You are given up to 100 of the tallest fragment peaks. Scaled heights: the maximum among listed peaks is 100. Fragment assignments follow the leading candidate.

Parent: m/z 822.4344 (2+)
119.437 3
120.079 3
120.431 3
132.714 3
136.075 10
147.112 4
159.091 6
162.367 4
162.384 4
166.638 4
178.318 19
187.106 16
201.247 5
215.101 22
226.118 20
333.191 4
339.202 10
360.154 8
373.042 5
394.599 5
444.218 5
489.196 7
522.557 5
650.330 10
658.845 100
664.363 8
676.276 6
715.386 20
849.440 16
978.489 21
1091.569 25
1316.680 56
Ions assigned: [(658.845, "y11^2"), (1316.680, "y11"), (1091.569, "y9"), (215.101, "b2"), (978.489, "y8"), (715.386, "y12^2"), (226.118, "internal PQ"), (187.106, "a2"), (849.440, "y7"), (650.330, "y11-17^2"), (339.202, "internal LPQ"), (664.363, "y5"), (147.112, "y1"), (120.079, "imm. F")]
Top hit: DVLPQLEGQFEQLK (confidence 99%)
Formula: C74H118N18O24 | Bonds covered: 7 of 13 | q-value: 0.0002 | Observed mass: 1642.854 Da

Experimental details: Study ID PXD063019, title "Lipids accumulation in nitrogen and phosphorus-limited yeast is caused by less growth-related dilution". The study's record names Yarrowia lipolytica and Rhodotorula toruloides. Recorded for this sample: strain: IFO0880; material: cells; method: label-free data-dependent acquisition, Orbitrap Fusion Lumos. Proteolysis: trypsin. Fragmentation was done with HCD.